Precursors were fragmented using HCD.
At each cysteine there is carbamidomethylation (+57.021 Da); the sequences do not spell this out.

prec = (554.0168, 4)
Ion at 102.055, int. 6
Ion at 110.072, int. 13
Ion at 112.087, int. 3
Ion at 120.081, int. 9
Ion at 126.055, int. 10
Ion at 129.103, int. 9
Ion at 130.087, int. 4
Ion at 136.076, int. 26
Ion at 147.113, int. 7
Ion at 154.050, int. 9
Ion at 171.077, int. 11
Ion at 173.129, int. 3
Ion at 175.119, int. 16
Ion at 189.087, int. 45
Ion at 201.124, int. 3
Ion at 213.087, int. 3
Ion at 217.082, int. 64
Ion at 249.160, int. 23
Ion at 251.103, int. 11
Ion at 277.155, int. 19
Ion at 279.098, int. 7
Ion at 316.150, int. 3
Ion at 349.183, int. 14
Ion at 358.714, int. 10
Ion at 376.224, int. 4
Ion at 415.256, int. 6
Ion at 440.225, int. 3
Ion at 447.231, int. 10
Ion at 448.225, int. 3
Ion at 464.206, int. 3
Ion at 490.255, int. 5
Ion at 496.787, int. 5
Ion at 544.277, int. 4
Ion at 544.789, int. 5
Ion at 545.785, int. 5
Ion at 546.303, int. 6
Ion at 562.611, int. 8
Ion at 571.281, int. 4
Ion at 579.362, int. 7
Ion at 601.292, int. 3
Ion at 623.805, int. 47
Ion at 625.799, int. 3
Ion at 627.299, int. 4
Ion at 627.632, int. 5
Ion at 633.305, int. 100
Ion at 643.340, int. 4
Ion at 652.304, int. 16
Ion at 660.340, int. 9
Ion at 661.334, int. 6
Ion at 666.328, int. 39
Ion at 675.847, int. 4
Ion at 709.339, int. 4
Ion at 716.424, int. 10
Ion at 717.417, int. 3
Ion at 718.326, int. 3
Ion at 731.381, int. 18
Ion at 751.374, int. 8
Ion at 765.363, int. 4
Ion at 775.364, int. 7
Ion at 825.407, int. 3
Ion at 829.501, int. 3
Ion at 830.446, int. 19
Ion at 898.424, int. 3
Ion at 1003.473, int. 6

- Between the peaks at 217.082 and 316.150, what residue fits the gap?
  Gap of 99.068 observed, consistent with residue mass 99.068 for valine (V).

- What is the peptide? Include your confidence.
  SEVPDRAPDSRPEEALDSSR
Confidence in the match: 0.99

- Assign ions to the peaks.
  102.06 [immonium E], 112.09 [immonium R-NH3], 175.12 [y1], 189.09 [a2], 213.09 [int PD], 217.08 [b2], 316.15 [b3], 349.18 [y3], 440.23 [int PDRA], 464.21 [y4], 562.61 [y15³⁺], 571.28 [y10-H2O²⁺], 623.81 [y11²⁺], 633.31 [y17³⁺], 652.30 [int PDRAPD], 666.33 [y18³⁺], 709.34 [y19³⁺], 765.36 [y14²⁺], 1003.47 [y9]

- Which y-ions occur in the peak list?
  y1, y3, y4, y9, y11, y14, y15, y17, y18 and y19.

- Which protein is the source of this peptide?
  Transmembrane protein 119 (TMEM119, Q4V9L6), residues 151 to 170.

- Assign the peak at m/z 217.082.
  The ion observed at m/z 217.082 is b2. It represents the first 2 residues (SE), charge 1+.